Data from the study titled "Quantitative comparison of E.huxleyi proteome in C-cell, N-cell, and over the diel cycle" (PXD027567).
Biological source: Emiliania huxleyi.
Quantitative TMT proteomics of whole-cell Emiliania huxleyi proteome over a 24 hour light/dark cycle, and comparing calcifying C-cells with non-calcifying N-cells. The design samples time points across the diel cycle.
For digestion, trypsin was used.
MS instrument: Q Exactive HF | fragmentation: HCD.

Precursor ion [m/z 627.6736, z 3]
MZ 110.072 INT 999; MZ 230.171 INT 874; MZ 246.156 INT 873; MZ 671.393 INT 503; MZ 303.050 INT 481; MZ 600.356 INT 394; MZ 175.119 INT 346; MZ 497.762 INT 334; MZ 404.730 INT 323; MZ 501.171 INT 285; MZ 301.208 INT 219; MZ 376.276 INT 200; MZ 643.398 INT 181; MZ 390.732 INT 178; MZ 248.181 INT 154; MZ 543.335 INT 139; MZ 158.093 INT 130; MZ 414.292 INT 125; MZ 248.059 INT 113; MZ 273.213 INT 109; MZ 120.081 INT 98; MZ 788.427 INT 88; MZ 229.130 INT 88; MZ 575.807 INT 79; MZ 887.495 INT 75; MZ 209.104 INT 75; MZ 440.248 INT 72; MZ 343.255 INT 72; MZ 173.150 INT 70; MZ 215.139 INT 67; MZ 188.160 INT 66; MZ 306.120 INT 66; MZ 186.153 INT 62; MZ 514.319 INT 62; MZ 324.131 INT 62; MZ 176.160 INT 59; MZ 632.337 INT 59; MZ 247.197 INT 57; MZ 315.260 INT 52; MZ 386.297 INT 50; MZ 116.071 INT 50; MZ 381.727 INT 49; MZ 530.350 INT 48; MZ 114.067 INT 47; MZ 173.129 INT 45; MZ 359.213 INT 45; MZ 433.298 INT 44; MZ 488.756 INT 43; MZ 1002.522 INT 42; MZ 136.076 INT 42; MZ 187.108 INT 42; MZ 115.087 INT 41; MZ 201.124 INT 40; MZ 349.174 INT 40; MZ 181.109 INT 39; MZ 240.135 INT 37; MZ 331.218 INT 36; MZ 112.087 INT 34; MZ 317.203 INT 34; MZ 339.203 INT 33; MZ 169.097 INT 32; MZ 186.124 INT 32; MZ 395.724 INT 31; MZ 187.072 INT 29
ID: (tmt)-AIEGAHADVGVTVADAR [high]
Modifications: a TMT 6/10/11-plex tag on the N-terminus | Theoretical neutral mass: 1879.9955 Da | Error: +1.9 ppm | Intensity explained: 70% | Bonds covered: 13 of 16 | Source protein: 1-deoxy-D-xylulose-5-phosphate synthase (EMIHUDRAFT_440786, R1FR78) | Position in protein: 596-612 | Protein's organism: Emiliania huxleyi | Measured neutral mass: 1879.999 Da | Residues whose order the peaks leave open: T12-D15
Interpreted peaks: 110.072 is H immonium | 112.087 is R-NH3 immonium | 158.093 is y1-NH3 | 173.129 is internal VT-CO | 175.119 is y1 | 181.109 is internal AH-CO | 187.072 is internal EG | 201.124 is internal VT | 209.104 is internal AH | 229.130 is y2-NH3 | 230.171 is whole tag | 246.156 is y2 | 273.213 is a1 | 301.208 is b1 | 324.131 is internal HAD | 386.297 is a2 | 395.724 is b6-H2O^2 | 404.730 is b6^2 | 414.292 is b2 | 440.248 is b7^2 | 488.756 is b8-H2O^2 | 497.762 is b8^2 | 543.335 is b3 | 575.807 is b10^2 | 600.356 is b4 | 632.337 is y6 | 643.398 is a5 | 671.393 is b5 | 788.427 is y8 | 887.495 is y9 | 1002.522 is y10